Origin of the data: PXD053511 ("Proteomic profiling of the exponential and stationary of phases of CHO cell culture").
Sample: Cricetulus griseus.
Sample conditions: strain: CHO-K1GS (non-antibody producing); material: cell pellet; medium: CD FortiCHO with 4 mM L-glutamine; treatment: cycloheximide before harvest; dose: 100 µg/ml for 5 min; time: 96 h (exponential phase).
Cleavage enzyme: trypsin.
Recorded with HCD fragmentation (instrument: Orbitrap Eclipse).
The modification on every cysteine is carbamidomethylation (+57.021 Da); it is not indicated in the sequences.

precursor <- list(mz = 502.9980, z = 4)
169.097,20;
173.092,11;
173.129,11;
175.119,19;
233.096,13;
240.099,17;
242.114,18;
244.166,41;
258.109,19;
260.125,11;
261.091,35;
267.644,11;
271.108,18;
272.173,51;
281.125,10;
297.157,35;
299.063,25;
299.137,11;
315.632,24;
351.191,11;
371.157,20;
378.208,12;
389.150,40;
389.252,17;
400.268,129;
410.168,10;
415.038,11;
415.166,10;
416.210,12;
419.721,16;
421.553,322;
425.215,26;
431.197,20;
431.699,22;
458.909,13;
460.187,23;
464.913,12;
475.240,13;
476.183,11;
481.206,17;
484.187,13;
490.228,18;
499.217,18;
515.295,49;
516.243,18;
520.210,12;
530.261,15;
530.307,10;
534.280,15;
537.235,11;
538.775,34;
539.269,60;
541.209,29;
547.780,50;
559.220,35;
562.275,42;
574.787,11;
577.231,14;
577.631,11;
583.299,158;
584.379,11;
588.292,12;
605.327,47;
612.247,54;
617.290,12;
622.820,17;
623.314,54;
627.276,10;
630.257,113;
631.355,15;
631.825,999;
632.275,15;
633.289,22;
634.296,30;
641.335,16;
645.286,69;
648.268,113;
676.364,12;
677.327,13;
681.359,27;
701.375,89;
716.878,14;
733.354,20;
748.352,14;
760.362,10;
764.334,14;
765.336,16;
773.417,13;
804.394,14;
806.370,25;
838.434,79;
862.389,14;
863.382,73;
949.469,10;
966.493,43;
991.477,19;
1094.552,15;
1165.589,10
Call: MEQSTAVPAQQHWDKPR
ID confidence: 99%
Lower-ranked matches: none
Modifications: none; Formula: C86H133N27O27S; Theoretical neutral mass: 2007.9585 Da; Precursor mass error: +2.2 ppm; Explained intensity: 73%; Measured neutral mass: 2007.963 Da
Assigned peaks:
175.119,y1+
272.173,y2+
400.268,y3+
515.295,y4+
701.375,y5+
351.191,y5++
838.434,y6+
419.721,y6++
966.493,y7+
1094.552,y8+
547.780,y8++
1165.589,y9+
583.299,y9++
631.825,y10++
421.553,y10+++
681.359,y11++
716.878,y12++
261.091,b2+
389.150,b3+
476.183,b4+
577.231,b5+
648.268,b6+
949.469,y7-NH3+
475.240,y7-NH3++
538.775,y8-H2O++
539.269,y8-NH3++
574.787,y9-NH3++
622.820,y10-H2O++
623.314,y10-NH3++
559.220,b5-H2O+
630.257,b6-H2O+
233.096,a2+
169.097,int PA
173.092,int TA
240.099,int EQ-H2O
242.114,int STA-H2O
258.109,int EQ
260.125,int STA
297.157,int PAQ
425.215,int PAQQ
562.275,int PAQQH
748.352,int PAQQHW
Looks chimeric with: ERTEEPMEMEPK, 3+, precursor 502.56. Ions: y2+ 244.166, b4+ 516.243, y5+ 633.289, b5+ 645.286, y6+ 764.334